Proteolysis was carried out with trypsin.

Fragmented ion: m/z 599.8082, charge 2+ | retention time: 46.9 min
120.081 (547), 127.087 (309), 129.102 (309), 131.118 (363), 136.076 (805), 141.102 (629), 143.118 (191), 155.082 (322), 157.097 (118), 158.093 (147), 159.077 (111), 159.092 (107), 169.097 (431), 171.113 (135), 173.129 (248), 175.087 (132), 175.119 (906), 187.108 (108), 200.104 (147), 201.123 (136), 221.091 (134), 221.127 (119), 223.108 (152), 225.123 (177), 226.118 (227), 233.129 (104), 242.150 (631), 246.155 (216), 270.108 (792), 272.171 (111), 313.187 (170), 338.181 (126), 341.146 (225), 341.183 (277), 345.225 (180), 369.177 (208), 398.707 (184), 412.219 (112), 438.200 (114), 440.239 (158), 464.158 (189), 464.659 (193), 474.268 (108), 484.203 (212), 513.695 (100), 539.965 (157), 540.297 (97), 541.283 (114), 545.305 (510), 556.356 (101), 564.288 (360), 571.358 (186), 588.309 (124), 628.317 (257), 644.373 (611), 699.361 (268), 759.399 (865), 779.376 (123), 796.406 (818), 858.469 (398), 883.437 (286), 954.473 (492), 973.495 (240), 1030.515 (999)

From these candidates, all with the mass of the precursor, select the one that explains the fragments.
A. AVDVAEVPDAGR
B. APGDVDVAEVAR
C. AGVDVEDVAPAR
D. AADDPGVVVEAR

Pick B, APGDVDVAEVAR.

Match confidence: 99%
Fragment ions: 175.119 is y1, 246.155 is y2, 345.225 is y3, 474.268 is y4, 545.305 is y5, 644.373 is y6, 759.399 is y7, 858.469 is y8, 973.495 is y9, 1030.515 is y10, 564.288 is y11++, 169.097 is b2, 226.118 is b3, 341.146 is b4, 158.093 is y1-NH3, 141.102 is a2, 270.108 is internal PGD, 369.177 is internal PGDV, 484.203 is internal PGDVD